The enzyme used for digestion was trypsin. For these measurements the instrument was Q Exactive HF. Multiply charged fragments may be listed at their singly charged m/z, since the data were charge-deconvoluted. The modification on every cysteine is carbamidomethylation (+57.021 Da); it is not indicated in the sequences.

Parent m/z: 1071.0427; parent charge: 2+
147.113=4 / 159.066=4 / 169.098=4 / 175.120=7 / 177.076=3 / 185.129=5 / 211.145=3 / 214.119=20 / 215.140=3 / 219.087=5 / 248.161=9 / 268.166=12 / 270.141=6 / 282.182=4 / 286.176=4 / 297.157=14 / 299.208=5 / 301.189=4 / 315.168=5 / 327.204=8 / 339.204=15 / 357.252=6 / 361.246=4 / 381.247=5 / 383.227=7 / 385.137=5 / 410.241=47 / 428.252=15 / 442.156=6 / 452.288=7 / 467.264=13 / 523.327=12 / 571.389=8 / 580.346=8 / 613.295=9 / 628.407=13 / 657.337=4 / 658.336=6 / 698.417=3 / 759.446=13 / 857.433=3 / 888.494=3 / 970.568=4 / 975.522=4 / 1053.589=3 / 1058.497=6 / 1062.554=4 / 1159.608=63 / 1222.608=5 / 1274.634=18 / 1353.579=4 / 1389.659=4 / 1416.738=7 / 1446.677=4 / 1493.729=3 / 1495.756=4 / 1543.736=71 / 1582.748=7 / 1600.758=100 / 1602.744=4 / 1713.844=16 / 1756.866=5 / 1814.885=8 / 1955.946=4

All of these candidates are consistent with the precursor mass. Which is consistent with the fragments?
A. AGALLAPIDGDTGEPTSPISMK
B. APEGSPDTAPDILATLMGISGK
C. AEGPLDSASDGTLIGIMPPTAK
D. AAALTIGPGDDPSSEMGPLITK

AAALTIGPGDDPSSEMGPLITK, candidate D.

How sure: 99%
Ion assignments:
m/z 147.113: y1
m/z 185.129: int(AL)
m/z 211.145: int(PL)
m/z 214.119: b3
m/z 215.140: int(LT)
m/z 248.161: y2
m/z 268.166: int(IGP)
m/z 286.176: int(ALT)
m/z 299.208: a4
m/z 327.204: b4
m/z 361.246: y3
m/z 385.137: int(PGDD)
m/z 410.241: b5-H2O
m/z 428.252: b5
m/z 523.327: b6-H2O
m/z 571.389: y5
m/z 580.346: b7-H2O
m/z 628.407: y6
m/z 759.446: y7
m/z 888.494: y8
m/z 975.522: y9
m/z 1062.554: y10
m/z 1159.608: y11
m/z 1274.634: y12
m/z 1389.659: y13
m/z 1446.677: y14
m/z 1543.736: y15
m/z 1582.748: y16-H2O
m/z 1600.758: y16
m/z 1713.844: y17
m/z 1814.885: y18